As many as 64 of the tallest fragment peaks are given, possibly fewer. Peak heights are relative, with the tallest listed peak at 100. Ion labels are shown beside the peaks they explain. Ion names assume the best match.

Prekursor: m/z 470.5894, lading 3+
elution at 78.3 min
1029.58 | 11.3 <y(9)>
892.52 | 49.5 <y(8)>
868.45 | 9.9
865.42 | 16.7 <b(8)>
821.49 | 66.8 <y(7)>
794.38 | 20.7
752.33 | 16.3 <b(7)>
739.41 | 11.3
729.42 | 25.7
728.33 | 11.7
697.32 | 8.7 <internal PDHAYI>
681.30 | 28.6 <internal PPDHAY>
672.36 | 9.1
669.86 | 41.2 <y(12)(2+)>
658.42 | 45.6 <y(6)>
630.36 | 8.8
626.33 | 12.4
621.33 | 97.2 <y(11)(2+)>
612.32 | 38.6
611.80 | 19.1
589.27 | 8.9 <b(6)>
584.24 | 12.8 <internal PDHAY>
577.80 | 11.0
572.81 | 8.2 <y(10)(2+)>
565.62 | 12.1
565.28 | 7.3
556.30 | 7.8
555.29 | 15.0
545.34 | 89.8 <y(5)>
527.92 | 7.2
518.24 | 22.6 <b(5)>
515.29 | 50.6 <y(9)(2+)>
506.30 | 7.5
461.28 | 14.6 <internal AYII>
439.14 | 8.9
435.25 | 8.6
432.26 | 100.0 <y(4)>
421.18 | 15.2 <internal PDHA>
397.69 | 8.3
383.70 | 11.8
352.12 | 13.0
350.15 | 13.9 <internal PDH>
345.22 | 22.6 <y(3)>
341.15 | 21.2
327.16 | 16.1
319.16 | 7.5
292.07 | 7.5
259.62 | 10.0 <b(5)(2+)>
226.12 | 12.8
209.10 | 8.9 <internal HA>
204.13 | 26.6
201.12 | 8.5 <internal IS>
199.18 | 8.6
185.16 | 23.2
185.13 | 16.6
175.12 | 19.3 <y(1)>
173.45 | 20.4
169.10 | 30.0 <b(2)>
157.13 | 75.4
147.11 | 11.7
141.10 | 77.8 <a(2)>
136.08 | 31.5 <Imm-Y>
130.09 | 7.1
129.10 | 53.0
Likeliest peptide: APPDHAYIISGLR [0.99]
Modifications: none
Mass error: +0.1 ppm
Observed mass: 1408.746 Da
Order not fixed by the main ion series: G11-L12

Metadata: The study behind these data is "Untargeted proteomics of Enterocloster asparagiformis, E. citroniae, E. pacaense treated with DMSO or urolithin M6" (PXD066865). Experimental condition: material: cell lysate; treatment: vehicle (DMSO); time: 4 h. Proteins were proteolysed with trypsin. Spectra from Orbitrap Fusion.